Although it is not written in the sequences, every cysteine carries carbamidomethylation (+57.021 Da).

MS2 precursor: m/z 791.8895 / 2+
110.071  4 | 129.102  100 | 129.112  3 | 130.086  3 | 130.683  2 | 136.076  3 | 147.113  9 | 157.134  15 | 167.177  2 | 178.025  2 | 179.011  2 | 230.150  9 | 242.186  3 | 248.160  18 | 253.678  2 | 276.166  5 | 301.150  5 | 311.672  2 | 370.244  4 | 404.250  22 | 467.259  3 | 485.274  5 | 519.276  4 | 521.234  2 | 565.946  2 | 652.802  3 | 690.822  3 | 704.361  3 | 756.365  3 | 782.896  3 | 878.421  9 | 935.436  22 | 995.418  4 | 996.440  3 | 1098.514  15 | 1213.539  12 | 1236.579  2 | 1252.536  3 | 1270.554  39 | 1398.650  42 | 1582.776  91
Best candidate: ALKGDYGSSGQDGVTK
Confidence: high, 99%
Modifications: none
Formula: C66H107N19O26
Backbone bonds with an ion: 12 of 15
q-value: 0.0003
Species: Nematostella vectensis
Observed mass: 1581.764 Da
What each peak is: y1 = 147.113, y2 = 248.160, y4 = 404.250, y5 = 519.276, y7 = 704.361, y9 = 878.421, y10 = 935.436, y11 = 1098.514, y12 = 1213.539, y13 = 1270.554, y14 = 1398.650, y15 2+ = 756.365, b4 = 370.244, b5 = 485.274, y1-H2O = 129.102, y1-NH3 = 130.086, y2-H2O = 230.150, y13-H2O = 1252.536, y14-H2O 2+ = 690.822, b5-H2O = 467.259, a2 = 157.134, precursor = 1582.776, int LK = 242.186, int KGD = 301.150, immonium Y = 136.076

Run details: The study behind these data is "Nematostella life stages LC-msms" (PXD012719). This one is from Nematostella vectensis. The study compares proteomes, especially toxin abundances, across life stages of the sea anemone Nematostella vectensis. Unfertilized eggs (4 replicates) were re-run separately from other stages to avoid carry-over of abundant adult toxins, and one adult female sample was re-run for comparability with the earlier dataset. Enzyme used for proteolysis: trypsin. Which instrument? Q Exactive. These are deconvoluted peaks, so an ion of higher charge, the precursor included, can appear at its 1+ m/z.